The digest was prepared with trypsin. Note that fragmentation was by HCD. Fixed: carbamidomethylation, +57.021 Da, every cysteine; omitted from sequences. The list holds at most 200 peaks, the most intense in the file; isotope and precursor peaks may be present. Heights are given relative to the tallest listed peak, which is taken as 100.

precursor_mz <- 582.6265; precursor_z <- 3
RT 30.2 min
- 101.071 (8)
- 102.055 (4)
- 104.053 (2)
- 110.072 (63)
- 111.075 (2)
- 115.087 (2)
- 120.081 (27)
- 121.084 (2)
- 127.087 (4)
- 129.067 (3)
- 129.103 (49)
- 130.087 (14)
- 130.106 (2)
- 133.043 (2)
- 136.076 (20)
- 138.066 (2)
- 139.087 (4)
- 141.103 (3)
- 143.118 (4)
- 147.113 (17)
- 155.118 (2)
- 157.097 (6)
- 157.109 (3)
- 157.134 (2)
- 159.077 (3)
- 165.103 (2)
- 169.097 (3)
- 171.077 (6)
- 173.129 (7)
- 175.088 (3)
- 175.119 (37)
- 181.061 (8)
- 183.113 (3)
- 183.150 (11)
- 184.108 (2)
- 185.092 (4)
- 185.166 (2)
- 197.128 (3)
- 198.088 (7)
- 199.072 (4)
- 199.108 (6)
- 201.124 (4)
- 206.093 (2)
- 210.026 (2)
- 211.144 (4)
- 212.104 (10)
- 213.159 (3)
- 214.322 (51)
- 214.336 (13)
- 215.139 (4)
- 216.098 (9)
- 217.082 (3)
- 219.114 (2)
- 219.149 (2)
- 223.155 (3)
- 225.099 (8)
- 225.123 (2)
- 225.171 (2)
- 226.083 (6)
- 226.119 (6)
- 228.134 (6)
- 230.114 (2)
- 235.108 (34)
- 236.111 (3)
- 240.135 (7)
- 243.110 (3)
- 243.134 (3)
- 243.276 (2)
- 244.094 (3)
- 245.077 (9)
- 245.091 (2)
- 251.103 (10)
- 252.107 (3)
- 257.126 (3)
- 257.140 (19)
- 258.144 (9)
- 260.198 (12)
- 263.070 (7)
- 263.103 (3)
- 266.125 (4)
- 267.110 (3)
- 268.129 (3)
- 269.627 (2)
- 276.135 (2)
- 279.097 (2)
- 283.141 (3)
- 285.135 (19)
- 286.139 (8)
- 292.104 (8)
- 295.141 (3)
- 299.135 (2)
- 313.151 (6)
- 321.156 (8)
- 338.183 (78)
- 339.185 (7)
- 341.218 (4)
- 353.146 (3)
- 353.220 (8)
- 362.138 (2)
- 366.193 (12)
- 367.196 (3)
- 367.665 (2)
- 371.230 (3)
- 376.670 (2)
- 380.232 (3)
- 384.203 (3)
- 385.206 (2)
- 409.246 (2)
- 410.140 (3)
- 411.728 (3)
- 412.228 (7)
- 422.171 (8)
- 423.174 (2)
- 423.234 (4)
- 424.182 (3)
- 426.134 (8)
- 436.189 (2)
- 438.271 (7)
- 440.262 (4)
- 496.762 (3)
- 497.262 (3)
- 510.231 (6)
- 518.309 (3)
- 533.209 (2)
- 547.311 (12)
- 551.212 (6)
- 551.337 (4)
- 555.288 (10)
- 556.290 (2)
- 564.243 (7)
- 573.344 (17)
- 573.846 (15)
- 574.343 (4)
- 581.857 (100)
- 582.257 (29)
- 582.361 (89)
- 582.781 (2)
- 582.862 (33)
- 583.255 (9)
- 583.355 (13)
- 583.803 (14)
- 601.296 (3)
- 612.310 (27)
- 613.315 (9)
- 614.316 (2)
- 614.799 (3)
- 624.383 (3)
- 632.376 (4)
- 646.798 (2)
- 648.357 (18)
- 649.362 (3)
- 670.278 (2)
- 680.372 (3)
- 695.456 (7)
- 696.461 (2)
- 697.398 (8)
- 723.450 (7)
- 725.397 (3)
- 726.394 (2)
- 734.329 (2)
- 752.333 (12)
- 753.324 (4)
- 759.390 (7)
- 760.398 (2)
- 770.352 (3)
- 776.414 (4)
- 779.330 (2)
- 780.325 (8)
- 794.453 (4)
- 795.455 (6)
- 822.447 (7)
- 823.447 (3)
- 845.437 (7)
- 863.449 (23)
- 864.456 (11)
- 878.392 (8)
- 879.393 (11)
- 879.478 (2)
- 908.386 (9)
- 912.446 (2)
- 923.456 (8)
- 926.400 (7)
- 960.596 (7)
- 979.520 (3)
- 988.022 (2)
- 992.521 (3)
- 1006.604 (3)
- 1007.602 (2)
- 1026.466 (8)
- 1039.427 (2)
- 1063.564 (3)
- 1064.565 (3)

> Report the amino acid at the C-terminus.
Lysine, symbol K.

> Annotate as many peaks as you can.
101.071 a1, 102.055 E immonium, 129.103 y1-H2O, 130.087 y1-NH3, 130.106 y1-H2O 13C, 147.113 y1, 225.099 b2-H2O, 226.083 b2-NH3, 243.110 b2, 260.198 y2, 371.230 y3-H2O, 547.311 y5, 648.357 y6, 649.362 y6 13C, 752.333 b7-H2O, 753.324 b7-NH3, 759.390 y7-NH3, 760.398 y7-NH3 13C, 776.414 y7, 845.437 y8-H2O, 863.449 y8, 864.456 y8 13C, 1063.564 y10, 1064.565 y10 13C

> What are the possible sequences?
1) QNPNTQSLSQTGTELK: 0.99

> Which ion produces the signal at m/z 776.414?
It is y7 at m/z 776.414: the last 7 residues (QTGTELK), charge 1+.

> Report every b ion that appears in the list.
b2.